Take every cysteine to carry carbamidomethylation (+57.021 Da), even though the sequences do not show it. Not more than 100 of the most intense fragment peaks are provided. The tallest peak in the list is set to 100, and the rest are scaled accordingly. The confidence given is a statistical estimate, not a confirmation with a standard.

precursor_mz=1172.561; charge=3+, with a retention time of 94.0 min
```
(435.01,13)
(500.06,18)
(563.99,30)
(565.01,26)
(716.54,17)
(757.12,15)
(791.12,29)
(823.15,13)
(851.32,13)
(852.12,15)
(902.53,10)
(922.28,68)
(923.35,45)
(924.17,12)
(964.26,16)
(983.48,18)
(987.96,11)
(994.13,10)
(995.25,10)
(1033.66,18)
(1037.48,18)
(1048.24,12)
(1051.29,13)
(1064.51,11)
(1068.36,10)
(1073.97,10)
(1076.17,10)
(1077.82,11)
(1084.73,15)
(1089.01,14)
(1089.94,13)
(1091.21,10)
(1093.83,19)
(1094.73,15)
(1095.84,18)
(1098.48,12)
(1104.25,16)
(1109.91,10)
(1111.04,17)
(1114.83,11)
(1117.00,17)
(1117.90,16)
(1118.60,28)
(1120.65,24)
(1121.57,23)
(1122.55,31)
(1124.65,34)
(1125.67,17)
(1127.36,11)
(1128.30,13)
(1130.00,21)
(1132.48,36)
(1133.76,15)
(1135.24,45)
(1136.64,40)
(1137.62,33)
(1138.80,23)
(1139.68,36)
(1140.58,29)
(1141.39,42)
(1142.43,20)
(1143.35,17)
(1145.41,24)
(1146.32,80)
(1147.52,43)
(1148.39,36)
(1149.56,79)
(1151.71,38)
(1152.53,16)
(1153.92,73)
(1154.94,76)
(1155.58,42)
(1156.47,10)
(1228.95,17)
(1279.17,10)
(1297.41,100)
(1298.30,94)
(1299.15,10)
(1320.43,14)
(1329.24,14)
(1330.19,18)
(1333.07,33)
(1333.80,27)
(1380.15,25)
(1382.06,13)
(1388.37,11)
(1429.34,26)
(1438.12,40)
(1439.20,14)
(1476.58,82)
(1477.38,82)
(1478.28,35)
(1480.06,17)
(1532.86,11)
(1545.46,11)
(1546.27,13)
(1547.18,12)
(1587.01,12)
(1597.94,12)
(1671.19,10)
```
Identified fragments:
563.99  y4
922.28  y7 +MNI
1037.48  y8 +D
1093.83  y18^2
1333.07  y22^2
1438.12  y24^2 +PL
1546.27  y26^2 +DT
1476.58  b26^2
1597.94  b28^2 +EI
1671.19  b29^2 +M(+15.99)
1297.41  y21^2 or b23^2
923.35  y7 iso1
Potential peptides: {"LVLVDTPLAPYFSECITSEDLDDMNIEIM(+15.99)R": "moderate", "LVLVDTPLAPYFSECLTSEDLDDMNIEIM(+15.99)R": "very weak"}
These differ only by I and L, which have the same mass.
Precursor neutral mass: 3514.661 Da

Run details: The proteins were cleaved with trypsin. How were the ions fragmented? By CID. Expect fragment mass errors of up to 0.5 m/z.